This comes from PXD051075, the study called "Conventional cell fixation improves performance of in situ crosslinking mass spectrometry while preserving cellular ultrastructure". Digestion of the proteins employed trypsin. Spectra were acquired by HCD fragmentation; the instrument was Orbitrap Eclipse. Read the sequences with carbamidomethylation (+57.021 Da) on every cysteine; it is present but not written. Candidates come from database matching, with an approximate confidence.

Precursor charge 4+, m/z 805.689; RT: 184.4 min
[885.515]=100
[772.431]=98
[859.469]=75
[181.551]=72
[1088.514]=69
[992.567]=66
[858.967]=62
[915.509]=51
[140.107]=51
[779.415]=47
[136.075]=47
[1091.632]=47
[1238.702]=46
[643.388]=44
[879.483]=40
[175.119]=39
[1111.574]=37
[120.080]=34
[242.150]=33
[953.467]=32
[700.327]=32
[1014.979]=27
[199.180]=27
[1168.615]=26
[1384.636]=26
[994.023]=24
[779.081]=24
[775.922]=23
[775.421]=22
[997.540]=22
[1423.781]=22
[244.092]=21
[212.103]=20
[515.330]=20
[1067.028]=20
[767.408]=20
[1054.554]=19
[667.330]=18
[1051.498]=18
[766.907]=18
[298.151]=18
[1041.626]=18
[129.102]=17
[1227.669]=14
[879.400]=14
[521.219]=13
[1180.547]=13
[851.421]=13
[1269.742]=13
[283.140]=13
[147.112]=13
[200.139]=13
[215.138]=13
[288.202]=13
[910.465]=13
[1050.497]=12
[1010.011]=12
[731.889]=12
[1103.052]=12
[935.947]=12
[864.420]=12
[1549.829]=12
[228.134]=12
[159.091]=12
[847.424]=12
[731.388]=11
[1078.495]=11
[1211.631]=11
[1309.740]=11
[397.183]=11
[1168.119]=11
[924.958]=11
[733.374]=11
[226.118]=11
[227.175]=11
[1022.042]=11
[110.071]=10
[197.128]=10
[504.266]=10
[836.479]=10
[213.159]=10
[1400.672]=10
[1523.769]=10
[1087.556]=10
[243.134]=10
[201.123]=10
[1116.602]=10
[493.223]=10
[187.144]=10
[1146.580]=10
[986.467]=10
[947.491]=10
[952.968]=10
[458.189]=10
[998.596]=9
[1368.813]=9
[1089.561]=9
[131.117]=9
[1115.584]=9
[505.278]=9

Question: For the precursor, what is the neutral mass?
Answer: 3218.727 Da, where the mass equals 4 times (m/z − 1.00728).

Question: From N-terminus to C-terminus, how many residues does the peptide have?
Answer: Length: 27 residues.

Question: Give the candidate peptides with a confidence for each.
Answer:
  AELRDDPIISTHLAK[Propionyl]LYDNLLEQNLIR - fairly confident

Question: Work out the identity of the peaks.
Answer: 110.071 is H immonium, 136.075 is Y immonium, 175.119 is y1, 288.202 is y2, 515.330 is y4, 643.388 is y5, 700.327 is b6, 731.388 is b13²⁺, 731.889 is b13²⁺ M+1, 766.907 is b14²⁺, 767.408 is b14²⁺ M+1, 772.431 is y6, 779.081 is b20³⁺, 779.415 is b20³⁺ M+1, 858.967 is b15²⁺, 859.469 is b15²⁺ M+1, 885.515 is y7, 910.465 is b8, 915.509 is b16²⁺, 998.596 is y8, 1054.554 is b18²⁺, 1111.574 is b19²⁺, 1168.119 is b20²⁺, 1168.615 is b20²⁺ M+1, 1211.631 is b11, 1227.669 is y10

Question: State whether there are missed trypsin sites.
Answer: Cleavage was missed after R4, for a total of 1.